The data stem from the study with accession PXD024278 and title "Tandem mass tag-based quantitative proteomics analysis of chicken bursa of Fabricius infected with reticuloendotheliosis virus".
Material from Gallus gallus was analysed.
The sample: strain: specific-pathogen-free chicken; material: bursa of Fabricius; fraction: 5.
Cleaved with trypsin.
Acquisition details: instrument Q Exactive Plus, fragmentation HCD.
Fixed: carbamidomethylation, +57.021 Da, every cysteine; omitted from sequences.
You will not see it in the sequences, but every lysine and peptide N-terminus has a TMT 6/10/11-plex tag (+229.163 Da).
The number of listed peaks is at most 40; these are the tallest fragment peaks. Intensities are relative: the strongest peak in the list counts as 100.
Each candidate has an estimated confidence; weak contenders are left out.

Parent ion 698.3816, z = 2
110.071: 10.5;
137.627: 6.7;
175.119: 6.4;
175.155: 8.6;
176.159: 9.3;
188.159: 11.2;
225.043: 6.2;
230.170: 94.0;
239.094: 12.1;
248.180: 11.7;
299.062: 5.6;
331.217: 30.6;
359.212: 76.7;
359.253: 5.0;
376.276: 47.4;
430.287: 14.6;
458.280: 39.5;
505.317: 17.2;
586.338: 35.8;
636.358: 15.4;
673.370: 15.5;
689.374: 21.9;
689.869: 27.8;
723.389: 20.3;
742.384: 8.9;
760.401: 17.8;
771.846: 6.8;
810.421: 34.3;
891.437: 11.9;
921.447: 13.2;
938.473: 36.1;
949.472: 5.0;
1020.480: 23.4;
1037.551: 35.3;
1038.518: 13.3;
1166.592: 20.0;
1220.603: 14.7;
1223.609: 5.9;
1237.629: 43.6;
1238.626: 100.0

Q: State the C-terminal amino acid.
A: K (lysine).

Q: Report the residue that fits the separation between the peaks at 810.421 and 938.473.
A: The spacing of 128.052 matches glutamine (Q), whose residue mass is 128.059.

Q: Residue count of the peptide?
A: 8 residues in total.

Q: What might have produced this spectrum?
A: EVQSSMEK (high)

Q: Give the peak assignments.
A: [(230.170, "tag ion"), (331.217, "a1"), (359.212, "b1"), (376.276, "y1"), (430.287, "a2"), (458.280, "b2"), (505.317, "y2"), (586.338, "b3"), (636.358, "y3"), (673.370, "b4"), (689.374, "parent-H2O^2"), (689.869, "parent-NH3^2"), (723.389, "y4"), (742.384, "b5-H2O"), (760.401, "b5"), (810.421, "y5"), (891.437, "b6"), (921.447, "y6-NH3"), (938.473, "y6"), (1020.480, "b7"), (1037.551, "y7")]

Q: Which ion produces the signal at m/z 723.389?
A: m/z 723.389 corresponds to y4, i.e. the last 4 residues (SMEK), charge 1+.